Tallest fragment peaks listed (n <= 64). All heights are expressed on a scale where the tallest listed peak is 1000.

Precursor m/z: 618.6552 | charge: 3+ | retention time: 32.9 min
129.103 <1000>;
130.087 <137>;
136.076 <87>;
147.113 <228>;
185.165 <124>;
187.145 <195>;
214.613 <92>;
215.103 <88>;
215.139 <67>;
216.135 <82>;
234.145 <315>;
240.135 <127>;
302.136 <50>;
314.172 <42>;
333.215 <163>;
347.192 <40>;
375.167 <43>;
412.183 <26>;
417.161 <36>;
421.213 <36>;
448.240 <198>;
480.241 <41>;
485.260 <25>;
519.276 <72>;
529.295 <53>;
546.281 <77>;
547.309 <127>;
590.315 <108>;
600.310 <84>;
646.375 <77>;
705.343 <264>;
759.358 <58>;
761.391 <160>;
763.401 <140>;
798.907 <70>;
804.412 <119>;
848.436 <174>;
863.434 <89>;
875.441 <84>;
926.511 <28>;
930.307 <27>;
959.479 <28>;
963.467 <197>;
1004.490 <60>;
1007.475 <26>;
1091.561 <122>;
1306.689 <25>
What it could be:
- KEYQTIKDSDVVDVSK: 99%
Chemical formula: C80H132N20O30 | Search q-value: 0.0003 | From protein: Multidrug resistance protein 1 (PF3D7_0523000, Q7K6A5) | Protein positions: 522-537 | Species: Plasmodium falciparum | Order taken from the database: Q4-I6, S9-D10
Explained peaks: 129.103 -> y1-H2O+ | 234.145 -> y2+ | 147.113 -> y1+ | 448.240 -> y4+ | 963.467 -> y9+ | 187.145 -> internal TI-CO | 848.436 -> y8+ | 333.215 -> y3+ | 763.401 -> b6+ | 130.087 -> y1-NH3+ | 547.309 -> y5+ | 240.135 -> b2-H2O+ | 1091.561 -> y10+ | 863.434 -> y15++ | 215.103 -> internal DV | 136.076 -> imm. Y | 216.135 -> y2-H2O+ | 646.375 -> y6+ | 546.281 -> y10++ | 798.907 -> y14++ | 215.139 -> internal TI | 529.295 -> y5-H2O+ | 302.136 -> internal SDV | 314.172 -> internal DVV | 421.213 -> b3+ | 417.161 -> internal DSDV

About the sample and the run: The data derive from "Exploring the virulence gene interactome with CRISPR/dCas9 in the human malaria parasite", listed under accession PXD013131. Source species: Plasmodium falciparum 3D7. Recorded for this sample: strain: 3D7. The peptides come from proteins digested with trypsin. Peptides were fragmented with HCD and the spectra were recorded on Q Exactive HF-X.